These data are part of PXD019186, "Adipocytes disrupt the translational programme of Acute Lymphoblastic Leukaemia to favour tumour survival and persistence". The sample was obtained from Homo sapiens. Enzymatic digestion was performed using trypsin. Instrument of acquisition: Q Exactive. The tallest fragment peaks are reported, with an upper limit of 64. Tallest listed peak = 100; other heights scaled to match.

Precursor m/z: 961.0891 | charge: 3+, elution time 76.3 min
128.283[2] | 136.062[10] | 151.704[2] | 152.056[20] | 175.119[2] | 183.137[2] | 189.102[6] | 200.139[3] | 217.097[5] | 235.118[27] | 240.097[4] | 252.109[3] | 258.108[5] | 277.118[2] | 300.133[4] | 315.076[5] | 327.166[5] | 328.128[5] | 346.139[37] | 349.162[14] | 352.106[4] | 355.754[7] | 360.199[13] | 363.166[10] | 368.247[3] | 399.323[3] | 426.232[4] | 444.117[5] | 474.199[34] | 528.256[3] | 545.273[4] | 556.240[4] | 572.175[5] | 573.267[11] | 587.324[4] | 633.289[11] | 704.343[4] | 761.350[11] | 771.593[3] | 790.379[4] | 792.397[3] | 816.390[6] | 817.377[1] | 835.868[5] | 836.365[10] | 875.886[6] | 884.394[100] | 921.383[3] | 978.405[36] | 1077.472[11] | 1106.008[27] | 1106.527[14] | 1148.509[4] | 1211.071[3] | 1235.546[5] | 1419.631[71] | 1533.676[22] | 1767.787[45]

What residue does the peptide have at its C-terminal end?
Arginine, i.e. R.

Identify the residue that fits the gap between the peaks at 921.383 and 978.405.
gap=57.022; residue=glycine (G); residue mass=57.021

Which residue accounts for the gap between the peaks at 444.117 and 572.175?
Delta = 128.058; match: glutamine (Q) (residue mass 128.059).

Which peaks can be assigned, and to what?
y1+ at 175.119 | y3+ at 360.199 | y6+ at 633.289 | y8+ at 761.350 | y9+ at 921.383 | y10+ at 978.405 | y11+ at 1077.472 | y12+ at 1148.509 | y13+ at 1235.546 | y15+ at 1419.631 | y16+ at 1533.676 | y17++ at 835.868 | y18+ at 1767.787 | y18++ at 884.394 | y23++ at 1106.008 | b2+ at 315.076 | b3+ at 444.117 | b4+ at 572.175 | y18-NH3++ at 875.886 | y25-NH3++ at 1211.071 | b2-H3PO4+ at 217.097 | b3-H3PO4+ at 346.139 | b4-H3PO4+ at 474.199 | b5-H3PO4+ at 573.267 | b8-H3PO4+ at 816.390 | int. PH at 235.118 | int. EQ-H2O at 240.097 | int. HN at 252.109 | int. EQ at 258.108 | int. FE at 277.118 | int. PHN at 349.162

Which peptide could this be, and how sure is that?
* S(ph)FEQVSGVTVPHNPSSAVGC(cam)GAGTDANR - 99%